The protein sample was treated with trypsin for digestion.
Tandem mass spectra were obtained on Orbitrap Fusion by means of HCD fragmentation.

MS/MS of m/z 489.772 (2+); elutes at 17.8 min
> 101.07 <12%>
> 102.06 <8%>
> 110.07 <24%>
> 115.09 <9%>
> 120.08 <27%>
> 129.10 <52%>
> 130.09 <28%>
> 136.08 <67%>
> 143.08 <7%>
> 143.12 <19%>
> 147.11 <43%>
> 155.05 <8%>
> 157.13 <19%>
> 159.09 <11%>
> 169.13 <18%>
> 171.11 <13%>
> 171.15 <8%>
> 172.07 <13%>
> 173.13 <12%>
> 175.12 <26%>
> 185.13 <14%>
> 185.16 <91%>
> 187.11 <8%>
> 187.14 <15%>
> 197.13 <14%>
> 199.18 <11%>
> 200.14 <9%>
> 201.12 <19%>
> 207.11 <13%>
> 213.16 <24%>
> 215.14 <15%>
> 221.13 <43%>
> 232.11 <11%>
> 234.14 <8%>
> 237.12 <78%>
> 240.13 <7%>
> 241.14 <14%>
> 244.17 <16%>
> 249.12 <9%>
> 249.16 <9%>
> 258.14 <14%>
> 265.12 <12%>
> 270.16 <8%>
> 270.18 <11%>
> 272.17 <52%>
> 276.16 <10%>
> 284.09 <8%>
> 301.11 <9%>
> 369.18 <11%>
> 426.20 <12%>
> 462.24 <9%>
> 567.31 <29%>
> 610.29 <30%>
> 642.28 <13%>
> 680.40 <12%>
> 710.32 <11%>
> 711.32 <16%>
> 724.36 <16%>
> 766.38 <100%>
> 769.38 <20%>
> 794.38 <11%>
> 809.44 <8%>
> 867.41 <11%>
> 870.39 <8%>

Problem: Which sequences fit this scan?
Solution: VIGVSQYGR [95%]

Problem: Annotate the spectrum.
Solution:
  101.07 imm(Q)
  136.08 imm(Y)
  175.12 y_1
  185.16 a_2
  213.16 b_2
  270.18 b_3
  567.31 b_6-NH3
  610.29 y_5
  766.38 y_7

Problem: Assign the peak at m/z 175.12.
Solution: m/z 175.12: y_1, the last residue (R), charge 1+.

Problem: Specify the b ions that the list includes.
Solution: b2 and b3.

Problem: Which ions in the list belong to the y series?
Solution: y1, y5 and y7.